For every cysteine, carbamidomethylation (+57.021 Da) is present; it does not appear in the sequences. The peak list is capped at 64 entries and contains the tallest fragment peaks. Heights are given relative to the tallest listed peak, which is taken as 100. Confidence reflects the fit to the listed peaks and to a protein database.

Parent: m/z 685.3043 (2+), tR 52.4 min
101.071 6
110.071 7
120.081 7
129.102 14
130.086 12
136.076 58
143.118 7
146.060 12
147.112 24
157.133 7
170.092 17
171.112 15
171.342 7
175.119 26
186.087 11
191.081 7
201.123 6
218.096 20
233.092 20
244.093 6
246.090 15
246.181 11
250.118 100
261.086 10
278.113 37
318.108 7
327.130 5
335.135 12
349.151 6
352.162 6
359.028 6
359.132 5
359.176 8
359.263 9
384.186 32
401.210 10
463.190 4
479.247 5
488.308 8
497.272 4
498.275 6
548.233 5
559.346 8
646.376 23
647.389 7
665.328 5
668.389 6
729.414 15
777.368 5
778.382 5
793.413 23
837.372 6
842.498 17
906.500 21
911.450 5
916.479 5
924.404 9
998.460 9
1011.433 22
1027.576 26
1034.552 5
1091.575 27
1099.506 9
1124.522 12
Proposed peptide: NMLSSGDWSSASK
Conf.: confident
Mods: none | Chemical formula: C56H88N16O22S | Theoretical neutral mass: 1368.5980 Da | Explained intensity: 18% | Cleavages seen: 7 of 12 | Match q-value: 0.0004 | Organism: Segatella baroniae | Measured neutral mass: 1368.594 Da | Order taken from the database: N1-M2, G6-D7, S9-S12
Matched peaks: 147.112 y1, 479.247 y5, 665.328 y6, 837.372 y8, 924.404 y9, 1011.433 y10, 1124.522 y11, 246.090 b2, 359.176 b3, 129.102 y1-H2O, 130.086 y1-NH3, 218.096 a2
Likely interfering peptide: NYGQLM[+15.9949]SAELVK, 2+, precursor 684.84. Ions: 246.181 y2, 278.113 b2, 335.135 b3, 359.263 y3, 463.190 b4, 488.308 y4, 559.346 y5, 646.376 y6, 793.413 y7, 906.500 y8, 1034.552 y9, 1091.575 y10

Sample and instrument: The sample derives from Segatella baroniae B14. Protein extraction, SDS-PAGE, in-gel tryptic digest, STAGE tips; nano-LC (C18, 110 min gradient) on Q Exactive HF-X, label-free quantification with MaxQuant. Experimental condition: strain: B14; material: cells; medium: M2-B. For digestion, trypsin was used. Peptides were fragmented with HCD.